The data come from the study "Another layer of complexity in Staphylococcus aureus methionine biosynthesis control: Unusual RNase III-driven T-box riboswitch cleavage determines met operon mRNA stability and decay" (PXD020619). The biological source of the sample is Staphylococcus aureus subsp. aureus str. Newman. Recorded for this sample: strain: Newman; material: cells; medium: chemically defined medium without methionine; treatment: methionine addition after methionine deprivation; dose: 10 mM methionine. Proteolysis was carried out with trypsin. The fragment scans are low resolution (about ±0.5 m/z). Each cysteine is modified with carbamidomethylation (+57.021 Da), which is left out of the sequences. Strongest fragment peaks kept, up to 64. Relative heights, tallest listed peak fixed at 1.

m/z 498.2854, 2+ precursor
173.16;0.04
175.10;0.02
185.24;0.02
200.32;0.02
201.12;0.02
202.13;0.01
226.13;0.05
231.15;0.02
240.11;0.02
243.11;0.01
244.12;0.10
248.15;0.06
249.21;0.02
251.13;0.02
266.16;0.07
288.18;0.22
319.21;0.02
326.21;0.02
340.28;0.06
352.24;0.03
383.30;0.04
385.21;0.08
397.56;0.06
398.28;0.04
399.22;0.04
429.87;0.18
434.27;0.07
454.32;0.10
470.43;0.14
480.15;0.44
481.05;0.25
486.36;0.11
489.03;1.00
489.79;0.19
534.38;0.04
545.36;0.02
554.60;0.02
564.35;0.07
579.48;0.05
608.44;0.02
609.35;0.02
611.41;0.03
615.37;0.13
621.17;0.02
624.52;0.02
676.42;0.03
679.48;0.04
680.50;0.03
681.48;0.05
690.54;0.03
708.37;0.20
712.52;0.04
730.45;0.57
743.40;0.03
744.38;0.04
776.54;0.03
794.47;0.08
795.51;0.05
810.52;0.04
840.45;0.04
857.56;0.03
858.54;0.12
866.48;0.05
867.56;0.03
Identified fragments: y1 = 175.10, b2-H2O = 248.15, b2 = 266.16, y2 = 288.18, y3-H2O = 399.22, y7^2 = 429.87, b4 = 480.15, parent-H2O^2 = 489.03, y5 = 615.37, b6 = 708.37, y6 = 730.45, y7-H2O = 840.45, y7 = 858.54
Suggested sequence: HKDVVELR (prob. 99%)
Modifications: none; Molecular formula: C43H74N14O13; Calculated mass: 994.5560 Da; Intensity explained: 56%; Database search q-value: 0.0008; Protein: Succinate--CoA ligase [ADP-forming] subunit beta (sucC, A6QGE5); Position in protein: 226-233; Measured neutral mass: 994.556 Da; Order not fixed by the main ion series: V5-E6